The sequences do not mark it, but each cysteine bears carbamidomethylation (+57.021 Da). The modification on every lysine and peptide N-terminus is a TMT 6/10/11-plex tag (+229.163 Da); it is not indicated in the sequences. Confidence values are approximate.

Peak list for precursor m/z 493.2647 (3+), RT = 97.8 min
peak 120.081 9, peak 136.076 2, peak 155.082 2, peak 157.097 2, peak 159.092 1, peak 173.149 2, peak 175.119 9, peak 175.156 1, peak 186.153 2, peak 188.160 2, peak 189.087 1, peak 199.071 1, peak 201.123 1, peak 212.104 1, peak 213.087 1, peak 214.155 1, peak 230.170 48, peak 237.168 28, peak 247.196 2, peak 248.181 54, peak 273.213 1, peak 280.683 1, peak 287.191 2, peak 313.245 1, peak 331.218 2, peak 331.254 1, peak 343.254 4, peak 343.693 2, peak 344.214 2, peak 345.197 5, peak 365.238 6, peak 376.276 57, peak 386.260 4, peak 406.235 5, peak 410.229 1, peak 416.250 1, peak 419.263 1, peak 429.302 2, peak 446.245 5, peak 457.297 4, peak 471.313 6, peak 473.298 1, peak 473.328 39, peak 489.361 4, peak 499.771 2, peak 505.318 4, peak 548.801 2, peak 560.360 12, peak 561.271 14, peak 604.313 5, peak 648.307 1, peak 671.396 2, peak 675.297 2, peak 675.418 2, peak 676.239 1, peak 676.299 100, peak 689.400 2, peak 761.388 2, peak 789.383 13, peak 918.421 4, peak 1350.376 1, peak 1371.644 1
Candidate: DTDDIESPK
How sure: 99%
Modified residues: only the fixed ones | Elemental formula: C57[13C]8H106N12[15N]2O24 | Calculated monoisotopic mass: 1476.7713 Da | Matched intensity: 66% | Bond coverage: 8 of 8 | Source protein: LIM and calponin homology domains-containing protein 1 (LIMCH1, Q9UPQ0) | Location: 163-171 | Organism: Homo sapiens
Annotation: 376.276 = y1; 473.328 = y2; 237.168 = y2++; 560.360 = y3; 280.683 = y3++; 689.400 = y4; 345.197 = b1; 446.245 = b2; 561.271 = b3; 676.299 = b4; 789.383 = b5; 918.421 = b6; 671.396 = y4-H2O; 648.307 = a4; 761.388 = a5; 230.170 = intact tag

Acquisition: In terms of species, the sample is from Homo sapiens. Peptides were generated by digestion with trypsin. The instrument in this experiment was Q Exactive; ions were fragmented by HCD.